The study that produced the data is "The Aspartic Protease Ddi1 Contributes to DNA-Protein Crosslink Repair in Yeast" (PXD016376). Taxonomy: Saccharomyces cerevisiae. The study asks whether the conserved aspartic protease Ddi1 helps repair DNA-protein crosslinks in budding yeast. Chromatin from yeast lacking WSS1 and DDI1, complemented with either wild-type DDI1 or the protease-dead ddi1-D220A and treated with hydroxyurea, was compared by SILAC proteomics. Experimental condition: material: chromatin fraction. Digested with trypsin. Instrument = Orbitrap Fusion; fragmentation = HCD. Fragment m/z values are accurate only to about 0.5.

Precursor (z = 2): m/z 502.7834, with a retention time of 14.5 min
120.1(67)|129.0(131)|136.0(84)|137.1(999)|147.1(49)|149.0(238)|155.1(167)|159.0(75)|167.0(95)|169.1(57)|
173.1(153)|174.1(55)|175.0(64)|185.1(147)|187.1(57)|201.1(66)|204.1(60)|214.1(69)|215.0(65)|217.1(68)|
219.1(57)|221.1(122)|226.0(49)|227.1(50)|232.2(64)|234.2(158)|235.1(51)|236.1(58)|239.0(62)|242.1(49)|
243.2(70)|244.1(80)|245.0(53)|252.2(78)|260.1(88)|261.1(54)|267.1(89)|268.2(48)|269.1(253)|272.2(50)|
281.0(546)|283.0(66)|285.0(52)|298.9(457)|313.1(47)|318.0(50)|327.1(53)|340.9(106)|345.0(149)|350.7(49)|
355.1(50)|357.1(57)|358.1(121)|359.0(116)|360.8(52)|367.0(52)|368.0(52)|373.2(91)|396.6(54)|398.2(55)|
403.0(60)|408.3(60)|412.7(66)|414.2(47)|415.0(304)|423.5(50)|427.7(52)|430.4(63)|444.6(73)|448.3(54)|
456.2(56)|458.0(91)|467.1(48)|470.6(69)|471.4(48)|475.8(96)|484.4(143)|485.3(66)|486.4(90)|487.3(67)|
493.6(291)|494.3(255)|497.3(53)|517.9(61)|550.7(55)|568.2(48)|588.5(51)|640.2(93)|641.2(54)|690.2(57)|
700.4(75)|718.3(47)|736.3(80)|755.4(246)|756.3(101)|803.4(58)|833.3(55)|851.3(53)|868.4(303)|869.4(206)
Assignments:
| m/z | ion |
|---|---|
| 137.1 | y1-H2O |
| 868.4 | y7 |
| 493.6 | p-H2O++ |
| 269.1 | y2 |
| 755.4 | y6 |
| 869.4 | y7 13C |
| 155.1 | y1 |
| 756.3 | y6 13C |
| 640.2 | y5 |
| 736.3 | b6 |
| 232.2 | b2-H2O |
| 398.2 | y3 |
| 718.3 | b6-H2O |
Assignment: K[+8.0142]LDELENK[+8.0142], probability 99%
Precursor mass error: +0.2 ppm | Protein match: Heat shock protein 104 (HSP104, P31539) | Location: 482-489 | Residues whose order the peaks leave open: E4-L5